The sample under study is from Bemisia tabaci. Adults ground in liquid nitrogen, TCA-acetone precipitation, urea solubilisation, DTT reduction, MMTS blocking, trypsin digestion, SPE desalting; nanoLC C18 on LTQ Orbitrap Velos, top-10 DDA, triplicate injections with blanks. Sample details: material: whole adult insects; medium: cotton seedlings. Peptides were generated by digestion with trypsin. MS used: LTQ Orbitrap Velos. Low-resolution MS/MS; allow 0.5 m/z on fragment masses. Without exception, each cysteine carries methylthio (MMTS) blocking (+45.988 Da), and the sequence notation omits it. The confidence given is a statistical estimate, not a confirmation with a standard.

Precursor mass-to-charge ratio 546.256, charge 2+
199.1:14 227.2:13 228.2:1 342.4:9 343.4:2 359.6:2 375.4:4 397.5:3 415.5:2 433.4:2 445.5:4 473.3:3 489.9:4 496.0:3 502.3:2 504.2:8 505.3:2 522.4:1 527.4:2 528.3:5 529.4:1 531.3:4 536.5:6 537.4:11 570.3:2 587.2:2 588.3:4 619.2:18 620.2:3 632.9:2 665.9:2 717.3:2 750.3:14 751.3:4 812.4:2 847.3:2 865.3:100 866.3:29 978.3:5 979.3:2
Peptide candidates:
  LLDMDEAER - almost certain
PTMs: none | Molecular formula: C44H74N12O18S | Calculated mass: 1090.4965 Da | Intensity explained: 79% | Backbone bonds with an ion: 6 of 8 | Protein: Obg-like ATPase 1 (BEMITA_LOCUS12473, A0A9P0F9Q9) | Residues: 269-277 | Precursor neutral mass: 1090.497 Da
Peak identities:
199.1 14 a2
227.2 13 b2
228.2 1 ?
342.4 9 ?
343.4 2 ?
359.6 2 ?
375.4 4 ?
397.5 3 ?
415.5 2 ?
433.4 2 ?
445.5 4 ?
473.3 3 b4
489.9 4 y8²⁺
496.0 3 ?
502.3 2 ?
504.2 8 y4
505.3 2 y4 13C
522.4 1 ?
527.4 2 ?
528.3 5 ?
529.4 1 ?
531.3 4 ?
536.5 6 ?
537.4 11 prec-H2O²⁺
570.3 2 b5-H2O
587.2 2 ?
588.3 4 b5
619.2 18 y5
620.2 3 y5 13C
632.9 2 ?
665.9 2 ?
717.3 2 b6
750.3 14 y6
751.3 4 y6 13C
812.4 2 ?
847.3 2 y7-H2O
865.3 100 y7
866.3 29 y7 13C
978.3 5 y8
979.3 2 y8 13C